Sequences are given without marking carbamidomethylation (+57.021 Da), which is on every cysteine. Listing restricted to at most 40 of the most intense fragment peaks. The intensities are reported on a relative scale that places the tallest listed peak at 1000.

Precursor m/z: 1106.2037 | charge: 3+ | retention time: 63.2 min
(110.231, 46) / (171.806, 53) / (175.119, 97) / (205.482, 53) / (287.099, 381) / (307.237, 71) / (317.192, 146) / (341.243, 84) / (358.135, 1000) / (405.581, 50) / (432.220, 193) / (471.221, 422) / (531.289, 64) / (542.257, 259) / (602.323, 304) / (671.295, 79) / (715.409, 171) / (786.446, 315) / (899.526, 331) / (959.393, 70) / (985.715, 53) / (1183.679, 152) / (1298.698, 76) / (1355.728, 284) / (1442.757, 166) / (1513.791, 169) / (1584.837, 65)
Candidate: (+43.01)-DQALAEQCLSALTQCAASGDGNILALAVDAAR
Match confidence: strong
Elemental formula: C135H226N42O51S2
Theoretical neutral mass: 3315.5824 Da
Matched intensity: 92%
Bonds covered: 20 of 31
Protein match: Methylmalonyl-CoA mutase, mitochondrial (Mmut, P16332)
Species: Mus musculus
Neutral mass: 3315.589 Da
Order not shown by the fragments: D1-Q2, Q7-C8, L9-C15, G21-I23
Peaks accounted for: {"175.119": "y1", "287.099": "b2", "317.192": "y3", "358.135": "b3", "432.220": "y4", "471.221": "b4", "531.289": "y5", "542.257": "b5", "602.323": "y6", "671.295": "b6", "715.409": "y7", "786.446": "y8", "899.526": "y9", "959.393": "b8", "1183.679": "y12", "1298.698": "y13", "1355.728": "y14", "1442.757": "y15", "1513.791": "y16", "1584.837": "y17"}

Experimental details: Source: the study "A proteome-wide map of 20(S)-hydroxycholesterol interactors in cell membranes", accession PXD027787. The biological material was derived from Mus musculus. Sample details: strain: NIH3T3; material: cell lysate; extract: biotinylated 20(S)-hydroxycholesterol probe pulldown. The digest was prepared with trypsin. Note that fragmentation was by HCD.